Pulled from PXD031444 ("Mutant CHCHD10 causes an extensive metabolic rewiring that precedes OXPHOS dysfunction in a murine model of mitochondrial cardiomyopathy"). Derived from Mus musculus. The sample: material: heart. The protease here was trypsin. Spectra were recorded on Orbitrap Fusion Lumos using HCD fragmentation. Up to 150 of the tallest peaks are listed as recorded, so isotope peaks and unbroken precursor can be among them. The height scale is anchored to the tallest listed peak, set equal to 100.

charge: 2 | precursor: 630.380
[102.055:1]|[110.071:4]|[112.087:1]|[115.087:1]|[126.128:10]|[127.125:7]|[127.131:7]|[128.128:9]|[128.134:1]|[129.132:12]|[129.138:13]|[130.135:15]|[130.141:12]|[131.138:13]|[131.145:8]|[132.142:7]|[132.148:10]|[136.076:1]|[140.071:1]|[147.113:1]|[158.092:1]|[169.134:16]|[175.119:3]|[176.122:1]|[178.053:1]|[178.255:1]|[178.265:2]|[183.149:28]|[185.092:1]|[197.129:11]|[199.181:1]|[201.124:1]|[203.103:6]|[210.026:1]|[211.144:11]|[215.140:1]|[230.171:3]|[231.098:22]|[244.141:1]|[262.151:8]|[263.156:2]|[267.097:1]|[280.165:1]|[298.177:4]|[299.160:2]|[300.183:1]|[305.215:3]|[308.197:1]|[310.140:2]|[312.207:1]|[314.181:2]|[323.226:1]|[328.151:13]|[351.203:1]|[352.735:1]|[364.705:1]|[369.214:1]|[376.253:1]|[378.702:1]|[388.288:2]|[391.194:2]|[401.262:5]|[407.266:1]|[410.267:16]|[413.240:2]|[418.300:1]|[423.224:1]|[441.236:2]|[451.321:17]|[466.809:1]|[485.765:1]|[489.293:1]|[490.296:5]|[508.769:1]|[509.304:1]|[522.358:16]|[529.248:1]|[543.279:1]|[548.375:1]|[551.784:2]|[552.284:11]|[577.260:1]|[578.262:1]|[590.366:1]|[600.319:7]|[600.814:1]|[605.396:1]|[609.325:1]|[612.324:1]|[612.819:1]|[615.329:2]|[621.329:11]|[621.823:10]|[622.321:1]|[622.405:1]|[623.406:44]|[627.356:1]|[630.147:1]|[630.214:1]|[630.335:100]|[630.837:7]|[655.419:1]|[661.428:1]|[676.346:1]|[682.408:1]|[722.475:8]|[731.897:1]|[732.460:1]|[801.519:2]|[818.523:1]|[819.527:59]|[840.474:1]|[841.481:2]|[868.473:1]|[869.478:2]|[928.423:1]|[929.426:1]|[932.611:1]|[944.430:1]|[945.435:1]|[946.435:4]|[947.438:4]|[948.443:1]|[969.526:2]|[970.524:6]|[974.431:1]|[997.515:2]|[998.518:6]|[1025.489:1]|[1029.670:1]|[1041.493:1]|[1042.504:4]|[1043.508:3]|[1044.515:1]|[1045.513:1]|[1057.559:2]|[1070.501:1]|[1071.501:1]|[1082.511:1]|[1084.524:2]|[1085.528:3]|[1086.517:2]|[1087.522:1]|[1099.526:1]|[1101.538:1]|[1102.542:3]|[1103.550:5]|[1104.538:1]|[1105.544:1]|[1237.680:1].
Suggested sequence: TEPIPVTAK(tmtpro)
Probability: 99%
PTMs: a TMTpro tag on K9 | Intensity explained: 59% | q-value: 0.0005 | Protein: Mitochondrial peptide methionine sulfoxide reductase (Msra, Q9D6Y7) | Protein positions: 39-47 | Protein's organism: Mus musculus | Neutral mass: 1258.745 Da | Residues the ladder does not order: T1-E2
Explained peaks:
y1 451.321
y2 522.358
y3 623.406
y4 722.475
y5 819.527
y5^2 410.267
y6 932.611
y6^2 466.809
y7 1029.670
b2 231.098
b3 328.151
b4 441.236
y3-18 605.396
y4-18^2 352.735
y5-18 801.519
y5-18^2 401.262
b3-18 310.140
b4-18 423.224
a2 203.103
a4 413.240
int PV-28 169.134
int PI-28 183.149
int PV 197.129
int VT 201.124
int PI 211.144
int PVT-18 280.165
int PVT 298.177
int PIP 308.197
int PVTA 369.214
int PIPV 407.266
imm. E 102.055
whole tag 305.215
tag reporter 126.128
tag reporter 127.125
tag reporter 127.131
tag reporter 128.128
tag reporter 128.134
tag reporter 129.132
tag reporter 129.138
tag reporter 130.135
tag reporter 130.141
tag reporter 131.138
tag reporter 131.145
tag reporter 132.142
tag reporter 132.148